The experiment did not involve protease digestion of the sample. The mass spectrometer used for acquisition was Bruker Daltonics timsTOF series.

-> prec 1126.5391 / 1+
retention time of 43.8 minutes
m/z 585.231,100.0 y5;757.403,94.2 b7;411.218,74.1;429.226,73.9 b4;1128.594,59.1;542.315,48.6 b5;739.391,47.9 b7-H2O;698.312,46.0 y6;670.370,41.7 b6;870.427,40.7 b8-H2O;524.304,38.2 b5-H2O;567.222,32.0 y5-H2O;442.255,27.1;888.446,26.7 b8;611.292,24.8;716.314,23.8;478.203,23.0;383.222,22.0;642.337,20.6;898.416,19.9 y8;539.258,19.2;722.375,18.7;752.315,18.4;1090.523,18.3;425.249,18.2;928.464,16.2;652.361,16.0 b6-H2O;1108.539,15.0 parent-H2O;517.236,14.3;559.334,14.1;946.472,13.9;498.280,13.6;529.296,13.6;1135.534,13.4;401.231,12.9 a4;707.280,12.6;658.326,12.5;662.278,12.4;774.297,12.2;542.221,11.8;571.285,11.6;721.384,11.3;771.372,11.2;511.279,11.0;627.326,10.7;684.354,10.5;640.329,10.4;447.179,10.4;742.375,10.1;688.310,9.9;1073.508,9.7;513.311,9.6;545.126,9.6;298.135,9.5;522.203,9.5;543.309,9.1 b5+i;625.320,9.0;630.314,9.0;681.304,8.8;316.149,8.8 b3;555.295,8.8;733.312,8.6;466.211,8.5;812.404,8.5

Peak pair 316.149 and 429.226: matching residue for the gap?
The observed gap, 113.077, agrees with the residue mass of leucine or isoleucine (L/I), 113.084.

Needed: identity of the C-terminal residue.
Tyrosine, symbol Y.

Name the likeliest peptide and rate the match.
EVSIIQSMGY - 99%

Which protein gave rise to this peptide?
Breast cancer type 1 susceptibility protein (BRCA1, P38398), residues 121 to 130.

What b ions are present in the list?
b3, b4, b5, b6, b7 and b8.

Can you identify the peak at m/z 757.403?
The annotation at m/z 757.403 is b7, which stands for the first 7 residues (EVSIIQS), charge 1+.

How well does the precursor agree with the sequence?
Computed m/z 1126.5449, giving -5.1 ppm error.